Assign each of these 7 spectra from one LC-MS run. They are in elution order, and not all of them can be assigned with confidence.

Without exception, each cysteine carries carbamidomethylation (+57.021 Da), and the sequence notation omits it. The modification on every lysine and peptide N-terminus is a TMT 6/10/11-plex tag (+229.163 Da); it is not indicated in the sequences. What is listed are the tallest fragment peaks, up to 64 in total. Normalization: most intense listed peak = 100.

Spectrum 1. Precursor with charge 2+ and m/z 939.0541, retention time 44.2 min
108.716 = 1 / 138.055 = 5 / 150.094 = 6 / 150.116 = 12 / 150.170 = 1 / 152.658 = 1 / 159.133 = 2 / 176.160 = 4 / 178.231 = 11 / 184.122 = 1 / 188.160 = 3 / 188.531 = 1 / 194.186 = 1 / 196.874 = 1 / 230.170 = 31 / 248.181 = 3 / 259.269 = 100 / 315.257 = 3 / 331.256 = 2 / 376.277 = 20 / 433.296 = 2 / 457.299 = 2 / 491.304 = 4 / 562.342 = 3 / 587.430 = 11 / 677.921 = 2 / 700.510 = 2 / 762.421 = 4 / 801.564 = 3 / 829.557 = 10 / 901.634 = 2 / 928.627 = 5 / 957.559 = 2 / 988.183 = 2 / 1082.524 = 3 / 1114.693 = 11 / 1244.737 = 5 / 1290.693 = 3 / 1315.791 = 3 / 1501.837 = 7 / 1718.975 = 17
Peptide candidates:
#1 KLEVADEAADK at M+1, 0.99
Monoisotopic mass: 1875.0922 Da | Protein: Probable spore germination lipoprotein YhcN (yhcN, P54598) | Residues the ladder does not order: A5-D6, E7-A8
Interpreted peaks: 230.170 is tag ion | 376.277 is y1 | 491.304 is y2 | 562.342 is y3 | 587.430 is b1 | 700.510 is b2 | 762.421 is y5 | 801.564 is a3 | 829.557 is b3 | 928.627 is b4 | 1114.693 is b6

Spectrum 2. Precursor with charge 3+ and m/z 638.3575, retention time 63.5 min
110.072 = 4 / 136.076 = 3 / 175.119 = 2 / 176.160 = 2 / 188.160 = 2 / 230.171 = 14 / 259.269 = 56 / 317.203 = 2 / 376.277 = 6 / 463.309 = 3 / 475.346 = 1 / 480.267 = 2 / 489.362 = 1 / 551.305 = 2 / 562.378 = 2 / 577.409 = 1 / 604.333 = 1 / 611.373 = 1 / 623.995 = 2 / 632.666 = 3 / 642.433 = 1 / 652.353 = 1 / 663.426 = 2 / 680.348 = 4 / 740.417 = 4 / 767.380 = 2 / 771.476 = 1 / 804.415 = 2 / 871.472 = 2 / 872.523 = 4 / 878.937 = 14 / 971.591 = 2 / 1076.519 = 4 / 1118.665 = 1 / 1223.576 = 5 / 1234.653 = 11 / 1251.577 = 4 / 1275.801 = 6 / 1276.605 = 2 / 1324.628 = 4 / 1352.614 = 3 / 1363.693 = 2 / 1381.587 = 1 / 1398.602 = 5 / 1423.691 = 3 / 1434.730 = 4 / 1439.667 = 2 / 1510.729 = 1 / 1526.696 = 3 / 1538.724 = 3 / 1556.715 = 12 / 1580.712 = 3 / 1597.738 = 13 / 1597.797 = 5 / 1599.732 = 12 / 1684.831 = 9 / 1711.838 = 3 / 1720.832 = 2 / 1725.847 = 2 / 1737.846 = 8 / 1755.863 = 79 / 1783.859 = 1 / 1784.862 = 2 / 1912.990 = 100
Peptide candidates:
#1 LNM(+15.99)AEHVTEAAVIIR at M+1, 0.80
#2 something else, 0.20
Interpreted peaks: 110.072 is imm. H | 175.119 is y1 | 230.171 is tag ion | 604.333 is b3 | 611.373 is b4-CH4SO | 642.433 is y6 | 740.417 is b5-CH4SO | 771.476 is y7 | 804.415 is b5 | 872.523 is y8 | 971.591 is y9

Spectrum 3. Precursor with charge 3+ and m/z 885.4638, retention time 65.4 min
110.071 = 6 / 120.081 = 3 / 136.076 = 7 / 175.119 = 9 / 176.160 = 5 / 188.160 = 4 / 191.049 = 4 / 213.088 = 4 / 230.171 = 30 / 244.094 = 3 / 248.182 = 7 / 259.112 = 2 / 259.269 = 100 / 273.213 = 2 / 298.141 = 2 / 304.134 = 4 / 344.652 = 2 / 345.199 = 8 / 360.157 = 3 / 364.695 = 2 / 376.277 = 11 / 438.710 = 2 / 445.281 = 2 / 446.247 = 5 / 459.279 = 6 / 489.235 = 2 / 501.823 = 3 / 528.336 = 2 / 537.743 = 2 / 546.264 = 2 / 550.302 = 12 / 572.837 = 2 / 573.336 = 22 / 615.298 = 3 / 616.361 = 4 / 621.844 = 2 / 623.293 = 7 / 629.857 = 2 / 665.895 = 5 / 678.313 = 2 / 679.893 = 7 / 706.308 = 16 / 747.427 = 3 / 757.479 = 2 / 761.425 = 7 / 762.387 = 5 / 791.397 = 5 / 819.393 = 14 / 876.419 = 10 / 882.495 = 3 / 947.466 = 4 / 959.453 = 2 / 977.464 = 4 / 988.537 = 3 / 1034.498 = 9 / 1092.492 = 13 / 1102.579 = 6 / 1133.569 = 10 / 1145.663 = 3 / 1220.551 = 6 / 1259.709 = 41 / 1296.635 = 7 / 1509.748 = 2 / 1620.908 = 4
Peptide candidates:
#1 TDKNIDNVYVSANPDFVER, 0.99
Monoisotopic mass: 2653.3753 Da | Precursor mass error: -2.2 ppm | Protein: Probable spore germination lipoprotein YhcN (yhcN, P54598) | Cleavage: one end was not made by the enzyme | Residues the ladder does not order: T1-D2, K3-N4, I5-D6, A12-N13, P14-D15, F16-E18
Interpreted peaks: 120.081 is imm. F | 136.076 is imm. Y | 175.119 is y1 | 230.171 is tag ion | 360.157 is int(PDF) | 446.247 is b2 | 459.279 is b4++ | 550.302 is y4 | 573.336 is b6++ | 621.844 is b7-NH3++ | 679.893 is b8++ | 761.425 is b9++ | 762.387 is y6 | 947.466 is y8 | 1034.498 is y9 | 1133.569 is y10 | 1145.663 is b6 | 1259.709 is b7 | 1296.635 is y11 | 1509.748 is y13 | 1620.908 is b10

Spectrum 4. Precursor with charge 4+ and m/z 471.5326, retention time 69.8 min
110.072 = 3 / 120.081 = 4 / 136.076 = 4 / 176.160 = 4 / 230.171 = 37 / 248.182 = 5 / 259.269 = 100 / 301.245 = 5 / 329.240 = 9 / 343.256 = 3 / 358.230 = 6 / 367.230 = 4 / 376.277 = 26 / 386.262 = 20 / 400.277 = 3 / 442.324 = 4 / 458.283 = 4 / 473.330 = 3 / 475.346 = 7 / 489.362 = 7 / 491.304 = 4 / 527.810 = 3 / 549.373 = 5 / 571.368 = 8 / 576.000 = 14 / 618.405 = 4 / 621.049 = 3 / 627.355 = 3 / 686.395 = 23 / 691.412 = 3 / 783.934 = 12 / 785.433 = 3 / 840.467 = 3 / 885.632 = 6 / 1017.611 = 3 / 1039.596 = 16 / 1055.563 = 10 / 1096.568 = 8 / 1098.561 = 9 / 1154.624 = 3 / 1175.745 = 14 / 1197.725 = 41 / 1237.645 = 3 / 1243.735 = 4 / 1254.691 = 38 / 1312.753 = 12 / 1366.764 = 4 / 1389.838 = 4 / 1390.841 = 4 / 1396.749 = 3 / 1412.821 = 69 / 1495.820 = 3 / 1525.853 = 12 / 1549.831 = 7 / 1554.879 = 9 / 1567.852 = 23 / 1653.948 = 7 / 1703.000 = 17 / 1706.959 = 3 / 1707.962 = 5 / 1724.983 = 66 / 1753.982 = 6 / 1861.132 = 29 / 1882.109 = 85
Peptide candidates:
#1 VIEDAKEEIK + a sodium ion in place of a proton (+21.982 Da) (site open), 0.90
Protein: Pyruvate dehydrogenase E1 component subunit alpha (pdhA, P21881)
Interpreted peaks: 230.171 is tag ion | 301.245 is a1 | 329.240 is b1 | 376.277 is y1 | 442.324 is b2 | 489.362 is y2 | 571.368 is b3 | 618.405 is y3 | 686.395 is b4 | 1197.725 is y6 | 1312.753 is y7 | 1554.879 is y9

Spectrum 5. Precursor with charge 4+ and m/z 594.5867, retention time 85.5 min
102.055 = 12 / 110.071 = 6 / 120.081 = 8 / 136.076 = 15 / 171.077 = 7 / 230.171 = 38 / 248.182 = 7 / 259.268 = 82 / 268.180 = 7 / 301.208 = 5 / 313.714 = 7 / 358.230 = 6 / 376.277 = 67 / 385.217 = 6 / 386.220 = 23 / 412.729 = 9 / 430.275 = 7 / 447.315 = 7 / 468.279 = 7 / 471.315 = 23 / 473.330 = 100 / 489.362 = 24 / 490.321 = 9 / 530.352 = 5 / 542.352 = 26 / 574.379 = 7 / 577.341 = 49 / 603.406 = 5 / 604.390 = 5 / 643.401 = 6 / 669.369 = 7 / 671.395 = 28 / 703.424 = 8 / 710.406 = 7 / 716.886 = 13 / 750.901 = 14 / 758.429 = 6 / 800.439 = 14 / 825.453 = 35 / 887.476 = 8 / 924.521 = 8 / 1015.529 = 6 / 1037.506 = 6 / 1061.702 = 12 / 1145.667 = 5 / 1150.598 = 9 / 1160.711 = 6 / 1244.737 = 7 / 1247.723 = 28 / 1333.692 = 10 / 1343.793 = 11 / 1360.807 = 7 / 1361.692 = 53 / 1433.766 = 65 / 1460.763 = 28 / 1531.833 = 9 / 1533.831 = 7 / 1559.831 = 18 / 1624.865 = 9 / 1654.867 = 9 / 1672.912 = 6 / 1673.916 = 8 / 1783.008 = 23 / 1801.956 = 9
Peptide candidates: unidentified

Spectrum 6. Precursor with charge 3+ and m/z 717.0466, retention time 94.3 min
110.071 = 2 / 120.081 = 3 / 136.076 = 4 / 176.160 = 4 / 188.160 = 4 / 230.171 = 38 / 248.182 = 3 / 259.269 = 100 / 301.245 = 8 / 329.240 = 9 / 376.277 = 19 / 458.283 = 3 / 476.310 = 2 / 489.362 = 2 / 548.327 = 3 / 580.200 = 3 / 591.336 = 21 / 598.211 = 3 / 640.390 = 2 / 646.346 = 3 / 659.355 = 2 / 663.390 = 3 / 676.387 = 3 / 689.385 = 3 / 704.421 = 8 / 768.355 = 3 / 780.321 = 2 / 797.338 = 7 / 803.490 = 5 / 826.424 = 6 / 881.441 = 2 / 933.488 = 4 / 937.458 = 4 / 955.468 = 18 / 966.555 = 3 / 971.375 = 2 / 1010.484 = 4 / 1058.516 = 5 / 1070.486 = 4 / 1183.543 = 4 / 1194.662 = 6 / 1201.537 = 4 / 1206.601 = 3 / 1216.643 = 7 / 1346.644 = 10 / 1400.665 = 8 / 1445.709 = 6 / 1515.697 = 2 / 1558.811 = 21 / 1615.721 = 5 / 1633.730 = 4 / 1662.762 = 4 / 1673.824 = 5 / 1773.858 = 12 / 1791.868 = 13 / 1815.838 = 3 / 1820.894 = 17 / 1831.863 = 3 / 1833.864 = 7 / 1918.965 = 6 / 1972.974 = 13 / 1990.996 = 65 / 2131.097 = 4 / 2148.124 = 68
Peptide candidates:
#1 VFDLVYLDEQQGDK plus a sodium ion in place of a proton (+21.982 Da), site not determined, 0.90
Protein: Spore protein YabP (yabP, P37558)
Interpreted peaks: 120.081 is imm. F | 136.076 is imm. Y | 230.171 is tag ion | 301.245 is a1 | 329.240 is b1 | 376.277 is y1 | 476.310 is b2 | 548.327 is y3 | 591.336 is b3 | 659.355 is y4-NH3 | 676.387 is y4 | 704.421 is b4 | 803.490 is b5 | 937.458 is y6-H2O | 955.468 is y6 | 966.555 is b6 | 1194.662 is b8 | 1346.644 is y9 | 1445.709 is y10 | 1558.811 is y11 | 1673.824 is y12 | 1773.858 is b13 | 1820.894 is y13

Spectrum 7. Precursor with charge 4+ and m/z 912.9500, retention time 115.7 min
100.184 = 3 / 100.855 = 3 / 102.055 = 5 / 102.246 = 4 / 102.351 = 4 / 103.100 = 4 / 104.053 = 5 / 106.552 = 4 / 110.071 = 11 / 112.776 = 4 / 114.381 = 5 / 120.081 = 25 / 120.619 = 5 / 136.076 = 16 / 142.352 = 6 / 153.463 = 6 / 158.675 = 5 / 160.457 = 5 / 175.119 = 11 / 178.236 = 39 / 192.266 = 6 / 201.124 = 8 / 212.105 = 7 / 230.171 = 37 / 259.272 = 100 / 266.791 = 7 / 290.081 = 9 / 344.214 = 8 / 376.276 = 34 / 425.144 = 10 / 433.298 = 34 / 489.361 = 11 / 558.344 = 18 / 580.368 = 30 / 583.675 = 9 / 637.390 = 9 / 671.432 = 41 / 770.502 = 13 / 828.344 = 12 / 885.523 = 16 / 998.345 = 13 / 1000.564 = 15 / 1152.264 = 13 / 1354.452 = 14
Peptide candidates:
#1 NITIVDDQGN(+0.98)EQLCEVLFTFENEEFGK at M+1, 0.55
#2 NITIVDDQGN(+0.98)EQLCEVLFTFEN(+0.98)EEFGK, 0.10
#3 NITIVDDQ(+0.98)GNEQLCEVLFTFENEEFGK at M+1, 0.10
#4 something else, 0.25
Interpreted peaks, taking the likeliest candidate: 102.055 is imm. E | 120.081 is imm. F | 230.171 is tag ion | 344.214 is b1 | 376.276 is y1 | 433.298 is y2 | 558.344 is b3 | 580.368 is y3 | 671.432 is b4 | 770.502 is b5 | 885.523 is b6 | 1000.564 is b7

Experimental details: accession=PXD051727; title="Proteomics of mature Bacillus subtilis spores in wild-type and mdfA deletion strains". The specimen is from Bacillus subtilis PY79. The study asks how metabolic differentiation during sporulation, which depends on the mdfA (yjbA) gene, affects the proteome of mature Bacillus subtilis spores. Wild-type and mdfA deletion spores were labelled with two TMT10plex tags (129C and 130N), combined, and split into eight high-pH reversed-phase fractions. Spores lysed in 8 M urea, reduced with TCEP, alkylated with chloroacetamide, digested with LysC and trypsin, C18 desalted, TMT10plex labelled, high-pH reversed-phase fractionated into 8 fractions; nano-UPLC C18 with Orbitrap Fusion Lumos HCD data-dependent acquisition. Sample conditions: strain: PY79; material: mature spores; extract: high pH reversed-phase peptide fraction; fraction: 3. The protease here was trypsin.